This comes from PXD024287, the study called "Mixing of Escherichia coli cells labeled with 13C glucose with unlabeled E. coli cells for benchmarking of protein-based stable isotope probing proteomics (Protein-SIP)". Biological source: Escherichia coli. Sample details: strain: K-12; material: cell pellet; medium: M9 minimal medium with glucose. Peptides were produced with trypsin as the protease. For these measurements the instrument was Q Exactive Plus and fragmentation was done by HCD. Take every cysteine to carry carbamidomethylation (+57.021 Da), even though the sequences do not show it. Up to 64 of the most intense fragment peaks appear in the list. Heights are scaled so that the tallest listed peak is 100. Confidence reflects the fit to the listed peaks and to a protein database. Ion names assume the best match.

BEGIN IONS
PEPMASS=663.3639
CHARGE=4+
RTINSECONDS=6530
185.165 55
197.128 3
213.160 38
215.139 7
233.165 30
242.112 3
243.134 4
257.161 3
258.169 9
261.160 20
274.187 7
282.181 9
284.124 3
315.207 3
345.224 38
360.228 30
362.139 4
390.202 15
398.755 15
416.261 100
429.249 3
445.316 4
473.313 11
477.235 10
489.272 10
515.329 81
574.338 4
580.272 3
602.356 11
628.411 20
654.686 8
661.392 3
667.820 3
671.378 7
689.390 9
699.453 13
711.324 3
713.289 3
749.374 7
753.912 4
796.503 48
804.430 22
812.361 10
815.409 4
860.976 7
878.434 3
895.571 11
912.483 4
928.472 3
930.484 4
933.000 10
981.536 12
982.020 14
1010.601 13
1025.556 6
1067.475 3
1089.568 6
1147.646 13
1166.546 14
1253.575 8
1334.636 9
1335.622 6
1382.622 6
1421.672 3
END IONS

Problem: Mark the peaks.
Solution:
274.187,y2 +VR
345.224,y3 +A
416.261,y4 +A
515.329,y5 +V
258.169,y5++
628.411,y6 +I
699.453,y7 +A
796.503,y8 +P
398.755,y8++
895.571,y9 +V
1010.601,y10 +D
1147.646,y11 +H
574.338,y11++
753.912,y14++ +MEV
804.430,y15++ +T
860.976,y16++ +I
933.000,y18++ +GS
981.536,y19++ +P
654.686,y19+++
1089.568,y21++ +ES
213.160,b2 +IV
360.228,b3 +F
473.313,b4 +L
602.356,b5 +E
689.390,b6 +S
930.484,b9 +PGS
878.434,b16++
257.161,y2-NH3
671.378,b6-H2O
912.483,b9-H2O
1025.556,b10-H2O
185.165,a2
445.316,a4
661.392,a6
197.128,internal-VP
215.139,internal-IT
233.165,internal-FL-CO
242.112,internal-SPG
243.134,internal-LE
261.160,internal-FL
282.181,internal-PAI
362.139,internal-TME
390.202,internal-FLE
477.235,internal-FLES
489.272,internal-VFLE

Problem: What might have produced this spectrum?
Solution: IVFLESPGSITMEVHDVPAIVAAVR, 99%